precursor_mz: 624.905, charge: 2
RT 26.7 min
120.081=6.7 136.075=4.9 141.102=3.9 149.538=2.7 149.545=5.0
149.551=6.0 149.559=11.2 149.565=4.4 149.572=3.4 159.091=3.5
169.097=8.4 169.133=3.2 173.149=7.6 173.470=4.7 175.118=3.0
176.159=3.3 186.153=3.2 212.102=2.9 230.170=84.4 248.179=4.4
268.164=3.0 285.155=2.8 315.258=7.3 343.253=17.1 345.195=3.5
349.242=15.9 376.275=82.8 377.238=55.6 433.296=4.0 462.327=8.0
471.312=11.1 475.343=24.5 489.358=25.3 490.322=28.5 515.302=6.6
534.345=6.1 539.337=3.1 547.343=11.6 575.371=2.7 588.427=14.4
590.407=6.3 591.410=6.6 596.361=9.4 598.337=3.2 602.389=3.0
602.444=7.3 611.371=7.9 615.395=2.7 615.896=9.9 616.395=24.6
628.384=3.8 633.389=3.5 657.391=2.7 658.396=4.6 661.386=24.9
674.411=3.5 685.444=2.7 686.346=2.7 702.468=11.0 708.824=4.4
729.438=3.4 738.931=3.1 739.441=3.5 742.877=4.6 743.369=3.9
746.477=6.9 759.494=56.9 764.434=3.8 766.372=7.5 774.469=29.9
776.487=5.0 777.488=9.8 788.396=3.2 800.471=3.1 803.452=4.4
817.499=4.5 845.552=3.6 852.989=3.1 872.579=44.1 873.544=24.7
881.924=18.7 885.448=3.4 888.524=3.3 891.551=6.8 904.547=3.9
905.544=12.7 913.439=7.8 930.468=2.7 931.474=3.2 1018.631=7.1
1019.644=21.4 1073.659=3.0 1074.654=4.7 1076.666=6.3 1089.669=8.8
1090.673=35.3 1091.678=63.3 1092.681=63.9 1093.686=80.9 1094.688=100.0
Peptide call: [TMT6plex]-FIGNLVK[TMT6plex] (0.99)
Chemical formula: C54[13C]8H103N11[15N]2O13
Share of listed intensity explained: 43%
Order not shown by the fragments: none
Matched peaks:
Imm-F	120.081
whole tag	230.170
int. IGN	285.155
a1	349.242
y1	376.275
b1	377.238
a2	462.327
y2	475.343
b2	490.322
b3	547.343
y3	588.427
prec-H2O++	615.896
prec-NH3++	616.395
a4	633.389
b4	661.386
y4-NH3	685.444
y4	702.468
a5	746.477
y5	759.494
b5	774.469
y6	872.579
b6	873.544

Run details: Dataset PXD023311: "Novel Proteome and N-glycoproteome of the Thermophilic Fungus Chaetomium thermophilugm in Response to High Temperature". The specimen is from Thermochaetoides thermophila. Recorded for this sample: strain: CGMCC 3.17990; material: mycelium; medium: CCM medium; time: 3 days growth; temperature: 30, 50 and 55 °C mixed in one TMT set; fraction: 14. The peptides come from proteins digested with trypsin. Note that the data were acquired on Q Exactive Plus with HCD fragmentation.